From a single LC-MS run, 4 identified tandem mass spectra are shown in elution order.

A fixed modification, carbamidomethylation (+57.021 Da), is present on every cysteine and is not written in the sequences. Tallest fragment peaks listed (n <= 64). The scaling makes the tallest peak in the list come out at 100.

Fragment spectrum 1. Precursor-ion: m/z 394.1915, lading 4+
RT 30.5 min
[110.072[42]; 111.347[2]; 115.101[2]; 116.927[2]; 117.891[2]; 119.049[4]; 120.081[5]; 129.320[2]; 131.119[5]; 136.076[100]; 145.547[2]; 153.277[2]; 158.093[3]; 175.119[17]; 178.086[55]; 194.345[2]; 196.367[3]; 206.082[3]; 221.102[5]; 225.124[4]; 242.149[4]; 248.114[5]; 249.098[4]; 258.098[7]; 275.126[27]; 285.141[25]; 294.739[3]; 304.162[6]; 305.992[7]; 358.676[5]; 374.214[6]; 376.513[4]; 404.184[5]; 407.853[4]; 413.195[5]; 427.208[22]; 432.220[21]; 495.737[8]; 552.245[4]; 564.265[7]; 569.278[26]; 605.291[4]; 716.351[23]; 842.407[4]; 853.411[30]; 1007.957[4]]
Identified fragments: 175.12 (y1+ +R) | 304.16 (y2+ +E) | 432.22 (y3+ +Q) | 569.28 (y4+ +H) | 285.14 (y4++) | 716.35 (y5+ +F) | 358.68 (y5++) | 853.41 (y6+ +H) | 427.21 (y6++) | 495.74 (y7++ +H) | 564.27 (y8++ +H) | 376.51 (y8+++) | 206.08 (b1+ +[Acetyl]-Y) | 158.09 (y1-NH3+) | 552.25 (y4-NH3+) | 178.09 (a1+) | 242.15 (LQ internal) | 275.13 (HH internal) | 413.20 (FHQ internal) | 110.07 (immonium H) | 120.08 (immonium F) | 136.08 (immonium Y)
Likeliest peptide: [Acetyl]-YLQHHHFHQER [0.99]
Calculated mass: 1572.7334 Da | Error: +2.2 ppm | Bond coverage: 9 of 10 | Protein's organism: Homo sapiens

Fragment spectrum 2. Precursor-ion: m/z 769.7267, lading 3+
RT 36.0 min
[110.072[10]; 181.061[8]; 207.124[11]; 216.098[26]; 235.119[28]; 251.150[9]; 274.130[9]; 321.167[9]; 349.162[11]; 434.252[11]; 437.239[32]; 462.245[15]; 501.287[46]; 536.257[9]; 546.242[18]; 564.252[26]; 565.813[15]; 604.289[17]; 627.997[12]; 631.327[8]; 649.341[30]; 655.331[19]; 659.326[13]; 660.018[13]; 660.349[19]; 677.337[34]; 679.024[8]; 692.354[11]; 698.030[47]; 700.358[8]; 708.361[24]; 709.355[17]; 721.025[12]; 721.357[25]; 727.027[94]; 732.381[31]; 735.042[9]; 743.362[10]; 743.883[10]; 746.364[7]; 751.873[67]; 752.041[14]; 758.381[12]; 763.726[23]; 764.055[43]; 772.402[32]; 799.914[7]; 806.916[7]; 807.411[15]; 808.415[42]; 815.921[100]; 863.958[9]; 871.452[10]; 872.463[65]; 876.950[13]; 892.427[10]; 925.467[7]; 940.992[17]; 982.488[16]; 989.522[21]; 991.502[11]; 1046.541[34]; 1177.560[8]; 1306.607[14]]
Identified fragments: 732.38 (y6+) | 501.29 (y8++ +IR) | 565.81 (y9++ +E) | 772.40 (y14++) | 815.92 (y15++ +S) | 872.46 (y16++ +L) | 940.99 (y17++ +H) | 989.52 (y18++ +P) | 679.02 (y19+++ +G) | 1046.54 (y20++ +G) | 698.03 (y20+++) | 216.10 (b2+ +SQ) | 564.25 (b6+) | 677.34 (b7+ +L) | 892.43 (b10+ +SGA) | 991.50 (b11+ +V) | 1177.56 (b13+ +GE) | 1306.61 (b14+ +E) | 871.45 (y7-NH3+) | 806.92 (y15-H2O++) | 807.41 (y15-NH3++) | 863.96 (y16-NH3++) | 546.24 (b6-H2O+) | 659.33 (b7-H2O+) | 746.36 (b8-H2O+) | 536.26 (a6+) | 649.34 (a7+) | 763.73 (precursor-H2O+++) | 764.06 (precursor-NH3+++) | 207.12 (PH-CO internal) | 235.12 (PH internal) | 251.15 (HL internal) | 349.16 (GGPH internal) | 110.07 (immonium H)
Likeliest peptide: SQGGPHLSGAVGEEIRPSMNRK [0.99]
Calculated mass: 2306.1550 Da | Error: +1.4 ppm | Bond coverage: 12 of 21 | Protein's organism: Homo sapiens

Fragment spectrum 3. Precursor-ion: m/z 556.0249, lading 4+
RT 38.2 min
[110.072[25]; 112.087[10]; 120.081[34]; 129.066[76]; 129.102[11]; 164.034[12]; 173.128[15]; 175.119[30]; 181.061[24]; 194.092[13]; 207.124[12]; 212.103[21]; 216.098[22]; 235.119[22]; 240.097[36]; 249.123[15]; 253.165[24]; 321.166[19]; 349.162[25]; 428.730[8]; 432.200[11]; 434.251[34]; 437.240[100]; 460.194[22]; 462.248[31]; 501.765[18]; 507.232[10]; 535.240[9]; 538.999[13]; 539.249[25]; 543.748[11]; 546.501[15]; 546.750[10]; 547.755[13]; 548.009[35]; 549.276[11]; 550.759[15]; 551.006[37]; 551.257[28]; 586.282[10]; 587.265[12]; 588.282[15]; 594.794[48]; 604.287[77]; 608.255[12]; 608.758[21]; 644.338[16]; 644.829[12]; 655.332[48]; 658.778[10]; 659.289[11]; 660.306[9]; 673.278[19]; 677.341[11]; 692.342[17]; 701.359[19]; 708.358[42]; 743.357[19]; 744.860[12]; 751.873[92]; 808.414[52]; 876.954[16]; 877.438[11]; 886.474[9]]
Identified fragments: 175.12 (y1+ +R) | 507.23 (y4+ +SMN) | 604.29 (y5+ +P) | 437.24 (y7++ +IR) | 501.77 (y8++ +E) | 594.79 (y10++ +GE) | 644.34 (y11++ +V) | 708.36 (y13++ +GA) | 751.87 (y14++ +S) | 808.41 (y15++ +L) | 876.95 (y16++ +H) | 655.33 (y19+++ +GGP) | 432.20 (b9++) | 586.28 (y5-H2O+) | 587.27 (y5-NH3+) | 743.36 (y6-NH3+) | 428.73 (y7-NH3++) | 240.10 (b2-H2O+) | 129.07 (GA internal) | 207.12 (PH-CO internal) | 212.10 (GGP internal) | 216.10 (SGA internal) | 235.12 (PH internal) | 349.16 (GGPH internal) | 110.07 (immonium H) | 112.09 (immonium R-NH3)
Likeliest peptide: [Acetyl]-SQGGPHLSGAVGEEIRPSMNR [0.99]
Calculated mass: 2220.0706 Da | Error: -0.0 ppm | Bond coverage: 13 of 20 | Protein's organism: Homo sapiens

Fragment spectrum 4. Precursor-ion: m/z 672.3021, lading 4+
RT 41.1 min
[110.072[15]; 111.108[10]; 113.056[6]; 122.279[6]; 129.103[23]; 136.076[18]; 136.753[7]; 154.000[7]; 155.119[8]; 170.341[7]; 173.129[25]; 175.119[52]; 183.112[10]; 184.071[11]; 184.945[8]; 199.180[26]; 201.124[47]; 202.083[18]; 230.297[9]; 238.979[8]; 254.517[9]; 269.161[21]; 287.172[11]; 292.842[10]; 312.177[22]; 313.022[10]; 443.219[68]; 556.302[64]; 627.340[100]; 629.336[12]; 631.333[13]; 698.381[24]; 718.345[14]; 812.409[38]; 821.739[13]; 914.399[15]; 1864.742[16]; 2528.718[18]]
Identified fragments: 175.12 (y1+ +R) | 312.18 (y2+ +H) | 443.22 (y3+ +M) | 556.30 (y4+ +L) | 627.34 (y5+ +A) | 698.38 (y6+ +A) | 812.41 (y7+ +N) | 202.08 (b3+ +GGS) | 184.07 (b3-H2O+) | 173.13 (SL-CO internal) | 183.11 (SL-H2O internal) | 201.12 (SL internal) | 110.07 (immonium H)
Likeliest peptide: GGSLDINDGHCGTGLGSEM[Oxidation]NAALMHR [0.90]
Calculated mass: 2685.1694 Da | Error: +3.7 ppm | Bond coverage: 8 of 25 | Protein's organism: Homo sapiens

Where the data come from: Biological source: Homo sapiens. The digestion used trypsin. How were the ions fragmented? By HCD.